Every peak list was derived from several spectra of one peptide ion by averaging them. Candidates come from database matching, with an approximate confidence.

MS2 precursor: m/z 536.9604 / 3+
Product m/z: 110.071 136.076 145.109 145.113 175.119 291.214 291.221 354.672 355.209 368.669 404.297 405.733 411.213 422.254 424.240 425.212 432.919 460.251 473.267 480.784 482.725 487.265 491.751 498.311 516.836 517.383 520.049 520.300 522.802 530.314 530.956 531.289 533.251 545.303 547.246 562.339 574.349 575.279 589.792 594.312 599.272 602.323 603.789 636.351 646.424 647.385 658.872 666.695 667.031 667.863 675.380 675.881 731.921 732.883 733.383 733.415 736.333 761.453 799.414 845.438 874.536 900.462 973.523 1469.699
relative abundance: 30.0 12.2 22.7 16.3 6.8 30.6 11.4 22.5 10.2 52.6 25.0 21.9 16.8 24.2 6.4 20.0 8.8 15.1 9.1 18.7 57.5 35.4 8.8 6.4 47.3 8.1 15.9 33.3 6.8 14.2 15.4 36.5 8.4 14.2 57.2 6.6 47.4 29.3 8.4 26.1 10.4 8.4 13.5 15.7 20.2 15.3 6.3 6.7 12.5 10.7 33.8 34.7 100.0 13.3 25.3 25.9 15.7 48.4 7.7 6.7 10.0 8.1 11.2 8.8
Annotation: imm. Y 136.076, intact tag 145.109, y(1) 291.214, b(3)++ 355.209, b(4)++ 405.733, y(2) 422.254, b(5)++ 487.265, precursor-H2O+++ 530.956, precursor-NH3+++ 531.289, b(7)++ 594.312, y(4) 636.351, y(5) 799.414, y(6) 900.462, b(5) 973.523
Candidates:
#1 [+144.1021]-K[+144.1021]YETYVDMK[+144.1021] [99%]
Modified residues: an iTRAQ 4-plex tag on the N-terminus, an iTRAQ 4-plex tag on K1 and an iTRAQ 4-plex tag on K9
Monoisotopic mass: 1607.8595 Da
Backbone bonds with an ion: 5 of 8

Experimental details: Sample origin: Plasmodium falciparum. Which fragmentation method? HCD.